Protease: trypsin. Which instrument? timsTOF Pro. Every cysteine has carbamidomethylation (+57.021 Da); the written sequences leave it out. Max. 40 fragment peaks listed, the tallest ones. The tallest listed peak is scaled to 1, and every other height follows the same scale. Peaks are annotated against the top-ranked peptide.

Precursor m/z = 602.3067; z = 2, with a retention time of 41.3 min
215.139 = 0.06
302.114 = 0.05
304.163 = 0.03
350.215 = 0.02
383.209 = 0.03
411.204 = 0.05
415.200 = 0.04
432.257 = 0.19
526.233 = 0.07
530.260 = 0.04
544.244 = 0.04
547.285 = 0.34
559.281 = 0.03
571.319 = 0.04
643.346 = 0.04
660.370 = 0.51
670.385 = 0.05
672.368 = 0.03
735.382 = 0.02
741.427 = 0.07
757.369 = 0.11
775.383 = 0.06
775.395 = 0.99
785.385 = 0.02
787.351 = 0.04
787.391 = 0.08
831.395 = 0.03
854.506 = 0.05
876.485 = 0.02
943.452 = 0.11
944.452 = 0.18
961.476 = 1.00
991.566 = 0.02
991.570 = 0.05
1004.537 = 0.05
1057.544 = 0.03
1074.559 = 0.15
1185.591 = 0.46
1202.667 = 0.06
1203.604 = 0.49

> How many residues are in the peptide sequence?
The peptide is 9 residues long.

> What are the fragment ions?
961.476: y7
775.395: y6
660.370: y5
1203.604: precursor
547.285: y4
432.257: y3
944.452: y7-NH3
1074.559: y8
526.233: b4-H2O
215.139: a2
302.114: int WD
411.204: b3-H2O
530.260: y4-NH3
544.244: b4
415.200: int LWD
643.346: y5-NH3
304.163: y2

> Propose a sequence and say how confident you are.
ELWDIDKER
Posterior probability: 99%

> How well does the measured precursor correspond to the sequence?
+4.7 ppm, based on a calculated m/z of 602.3039.

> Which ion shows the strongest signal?
m/z 961.476 is assigned as y7, that is, the last 7 residues (WDIDKER), charge 1+.

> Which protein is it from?
AAA+ ATPase domain-containing protein (EDS130_LOCUS30510, A0A815DJQ3, Adineta ricciae), residues 1278 to 1286 (not unique: other genes encoding it, 3).